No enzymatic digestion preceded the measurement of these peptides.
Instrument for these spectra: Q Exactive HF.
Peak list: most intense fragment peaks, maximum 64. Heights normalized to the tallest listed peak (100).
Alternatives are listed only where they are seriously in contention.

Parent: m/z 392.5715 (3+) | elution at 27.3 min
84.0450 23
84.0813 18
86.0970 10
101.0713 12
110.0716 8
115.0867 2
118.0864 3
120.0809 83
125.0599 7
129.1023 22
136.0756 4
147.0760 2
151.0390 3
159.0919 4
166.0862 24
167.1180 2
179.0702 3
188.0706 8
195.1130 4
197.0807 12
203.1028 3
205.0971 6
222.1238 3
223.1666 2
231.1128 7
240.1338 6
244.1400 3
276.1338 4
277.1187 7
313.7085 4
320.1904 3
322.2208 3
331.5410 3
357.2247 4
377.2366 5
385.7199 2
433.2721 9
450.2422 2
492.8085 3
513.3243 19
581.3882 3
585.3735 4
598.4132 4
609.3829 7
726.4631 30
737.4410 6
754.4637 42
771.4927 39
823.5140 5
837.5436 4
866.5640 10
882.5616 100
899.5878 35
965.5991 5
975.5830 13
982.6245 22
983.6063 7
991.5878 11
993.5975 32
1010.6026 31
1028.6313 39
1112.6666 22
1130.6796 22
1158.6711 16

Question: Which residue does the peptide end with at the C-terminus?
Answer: Phenylalanine, symbol F.

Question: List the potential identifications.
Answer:
* RSLRLQKQF | 99%

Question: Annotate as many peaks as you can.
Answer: 166.0862 = y1 +F, 244.1400 = b2 +RS, 357.2247 = b3 +L, 513.3243 = b4 +R, 313.7085 = b5 2+ +L, 754.4637 = b6 +Q, 882.5616 = b7 +K, 276.1338 = y2-H2O, 277.1187 = y2-NH3, 609.3829 = b5-NH3, 737.4410 = b6-NH3, 433.2721 = b7-NH3 2+, 993.5975 = b8-NH3, 84.0450 = imm. Q-NH3, 84.0813 = imm. K-NH3, 86.0970 = imm. L/I, 101.0713 = imm. Q, 120.0809 = imm. F

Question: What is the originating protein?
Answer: Transducin beta-like protein 3 (TBL3, Q12788), residues 322 to 330.

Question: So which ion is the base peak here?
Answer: The peak at m/z 882.5616 belongs to b7, i.e. the first 7 residues (RSLRLQK), charge 1+.

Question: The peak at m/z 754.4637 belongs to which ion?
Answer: m/z 754.4637 is identified as b6, representing the first 6 residues (RSLRLQ), charge 1+.